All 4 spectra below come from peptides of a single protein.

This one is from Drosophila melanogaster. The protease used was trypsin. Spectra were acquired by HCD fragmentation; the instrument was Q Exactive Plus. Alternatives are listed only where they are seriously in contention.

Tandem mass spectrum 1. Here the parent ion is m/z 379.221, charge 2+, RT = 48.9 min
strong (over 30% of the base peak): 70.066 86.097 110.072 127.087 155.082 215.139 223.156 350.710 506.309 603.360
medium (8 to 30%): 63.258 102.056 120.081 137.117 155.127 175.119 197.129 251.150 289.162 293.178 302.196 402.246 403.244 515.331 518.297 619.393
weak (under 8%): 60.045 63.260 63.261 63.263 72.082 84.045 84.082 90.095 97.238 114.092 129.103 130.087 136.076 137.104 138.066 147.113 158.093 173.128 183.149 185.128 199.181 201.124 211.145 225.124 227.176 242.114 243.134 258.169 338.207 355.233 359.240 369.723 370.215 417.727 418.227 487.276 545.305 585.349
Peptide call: GPSLTFK(+8.01) - high
Fragment assignments: 86.10 immonium L/I, 127.09 a2, 70.07 immonium P, 155.08 b2, 350.71 y6²⁺, 215.14 internal LT, 603.36 y5, 403.24 y3, 155.13 y1, 197.13 internal LT-H2O, 293.18 y5-H2O²⁺, 137.12 y1-H2O, 302.20 y2, 120.08 immonium F, 173.13 internal SL-CO, 370.22 precursor-H2O²⁺, 585.35 y5-H2O, 242.11 b3, 60.05 immonium S, 201.12 internal SL

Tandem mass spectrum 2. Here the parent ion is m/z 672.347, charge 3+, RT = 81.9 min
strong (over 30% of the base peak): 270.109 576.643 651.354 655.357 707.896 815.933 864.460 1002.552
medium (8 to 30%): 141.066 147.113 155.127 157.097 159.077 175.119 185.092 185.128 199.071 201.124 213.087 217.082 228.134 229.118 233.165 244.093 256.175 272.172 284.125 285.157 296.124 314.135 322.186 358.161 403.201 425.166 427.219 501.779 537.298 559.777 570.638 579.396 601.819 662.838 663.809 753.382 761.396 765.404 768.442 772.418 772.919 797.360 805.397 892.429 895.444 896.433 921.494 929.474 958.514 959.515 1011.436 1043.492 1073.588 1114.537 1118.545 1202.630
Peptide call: ASEPSEIVEAPHSFVIHR(+10.01) - high
Fragment assignments: 576.64 y15³⁺, 864.46 y15²⁺, 651.35 y11²⁺, 1002.55 y8, 815.93 y14²⁺, 707.90 y12²⁺, 270.11 b3-H2O, 141.07 b2-H2O, 601.82 y10²⁺, 772.92 y13²⁺ iso1, 427.22 internal PSEI, 159.08 b2, 772.42 y13²⁺, 314.14 internal SEP, 185.13 y1, 501.78 y8²⁺, 1073.59 y9, 537.30 y9²⁺, 1202.63 y10, 768.44 y6, 296.12 internal SEP-H2O, 322.19 y2

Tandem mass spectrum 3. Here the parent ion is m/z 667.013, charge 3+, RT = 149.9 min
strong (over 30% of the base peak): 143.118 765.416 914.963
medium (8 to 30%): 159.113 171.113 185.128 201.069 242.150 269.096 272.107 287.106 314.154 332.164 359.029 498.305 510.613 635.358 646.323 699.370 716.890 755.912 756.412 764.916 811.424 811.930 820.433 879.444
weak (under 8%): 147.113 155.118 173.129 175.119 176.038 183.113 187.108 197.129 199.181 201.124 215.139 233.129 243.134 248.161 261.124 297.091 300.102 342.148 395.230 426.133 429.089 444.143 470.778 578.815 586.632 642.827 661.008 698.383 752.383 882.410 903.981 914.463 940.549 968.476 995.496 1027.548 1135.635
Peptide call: GLAC(+125.05)PYITDLTLDFR(+10.01)R(+10.01) - high
Fragment assignments: 765.42 y12²⁺, 914.96 y14²⁺, 143.12 a2, 879.44 y13²⁺, 171.11 b2, 756.41 y12-H2O²⁺, 242.15 b3, 716.89 y11²⁺, 185.13 y1, 498.31 y3, 635.36 y10²⁺, 272.11 internal AC(+125.05)-CO, 470.78 y7²⁺, 578.82 y9²⁺, 586.63 y13³⁺, 215.14 internal IT, 197.13 internal IT-H2O, 661.01 precursor-H2O³⁺, 261.12 internal PY, 300.10 internal AC(+125.05), 940.55 y7, 233.13 internal PY-CO

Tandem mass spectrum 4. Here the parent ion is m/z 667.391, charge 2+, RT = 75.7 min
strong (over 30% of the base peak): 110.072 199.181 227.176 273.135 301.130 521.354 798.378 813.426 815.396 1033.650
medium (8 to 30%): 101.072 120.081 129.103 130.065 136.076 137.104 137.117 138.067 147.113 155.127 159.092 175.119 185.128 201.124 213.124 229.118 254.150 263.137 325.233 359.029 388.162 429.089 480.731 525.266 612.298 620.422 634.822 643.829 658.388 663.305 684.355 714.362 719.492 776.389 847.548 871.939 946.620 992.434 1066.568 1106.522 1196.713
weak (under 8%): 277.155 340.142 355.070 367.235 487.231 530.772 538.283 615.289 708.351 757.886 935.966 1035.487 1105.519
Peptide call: HYSVQVVPVGLK(+8.01) - high
Fragment assignments: 301.13 b2, 110.07 immonium H, 1033.65 y10, 521.35 y5, 273.14 a2, 813.43 b7, 1196.71 y11, 658.39 precursor-H2O²⁺, 155.13 y1, 325.23 y3, 136.08 immonium Y, 137.12 y1-H2O, 101.07 immonium Q, 847.55 y8, 620.42 y6, 946.62 y9, 714.36 b6, 388.16 b3, 254.15 internal PVG, 719.49 y7, 1066.57 b10, 487.23 b4, 615.29 b5, 367.24 internal PVGL

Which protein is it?
Protein Peter pan (ppan, Q9VDE5).

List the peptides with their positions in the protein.
ASEPSEIVEAPHSFVIHR (18-35), GLACPYITDLTLDFRR (36-51), GPSLTFK (104-110), HYSVQVVPVGLK (195-206).

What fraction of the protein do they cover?
Coverage 12% (53/460 residues).